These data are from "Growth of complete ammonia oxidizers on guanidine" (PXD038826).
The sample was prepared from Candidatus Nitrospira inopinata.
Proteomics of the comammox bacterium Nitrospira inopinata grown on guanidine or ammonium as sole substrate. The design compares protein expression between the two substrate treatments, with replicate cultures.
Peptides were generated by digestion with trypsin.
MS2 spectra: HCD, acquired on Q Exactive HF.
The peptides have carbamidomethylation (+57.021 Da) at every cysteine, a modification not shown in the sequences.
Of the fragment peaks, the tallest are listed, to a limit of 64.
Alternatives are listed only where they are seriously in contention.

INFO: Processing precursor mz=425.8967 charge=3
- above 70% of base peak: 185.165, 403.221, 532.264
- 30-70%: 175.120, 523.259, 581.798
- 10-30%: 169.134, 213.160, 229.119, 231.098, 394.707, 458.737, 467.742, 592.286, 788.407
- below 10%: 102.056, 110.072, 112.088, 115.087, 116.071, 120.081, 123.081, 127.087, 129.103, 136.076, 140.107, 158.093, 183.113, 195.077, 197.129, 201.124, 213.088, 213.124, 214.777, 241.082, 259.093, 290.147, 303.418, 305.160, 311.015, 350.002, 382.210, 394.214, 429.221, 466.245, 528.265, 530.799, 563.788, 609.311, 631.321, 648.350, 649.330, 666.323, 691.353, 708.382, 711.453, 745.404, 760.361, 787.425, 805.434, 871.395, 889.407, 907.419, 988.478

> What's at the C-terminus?
Arginine, written R.

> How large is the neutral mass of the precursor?
Multiplying (m/z − 1.00728) by 3 gives a neutral mass of 1274.668 Da.

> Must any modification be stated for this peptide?
None to report.

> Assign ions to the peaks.
175.120: y1+ +R, 290.147: y2+ +D, 609.311: y4+ +YR, 305.160: y4++, 708.382: y5+ +V, 805.434: y6+ +P, 403.221: y6++, 467.742: y7++ +E, 532.264: y8++ +E, 581.798: y9++ +V, 213.160: b2+ +LV, 158.093: y1-NH3+, 429.221: y3-NH3+, 592.286: y4-NH3+, 691.353: y5-NH3+, 787.425: y6-H2O+, 788.407: y6-NH3+, 394.214: y6-H2O++, 394.707: y6-NH3++, 458.737: y7-H2O++, 523.259: y8-H2O++, 185.165: a2+, 169.134: PV-CO internal, 197.129: PV internal, 201.124: VE-CO internal, 229.119: VE internal, 231.098: EE-CO internal, 241.082: EE-H2O internal, 259.093: EE internal, 631.321: PVYRD internal, 102.056: imm. E, 112.088: imm. R-NH3, 136.076: imm. Y

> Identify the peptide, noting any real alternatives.
LVEEPVYRDR (confidence 99%)

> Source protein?
TldD/PmbA family protein (NITINOP_0809, A0A0S4KRE1), residues 102 to 111.

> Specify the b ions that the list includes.
b2.

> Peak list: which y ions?
y1, y2, y4, y5, y6, y7, y8 and y9.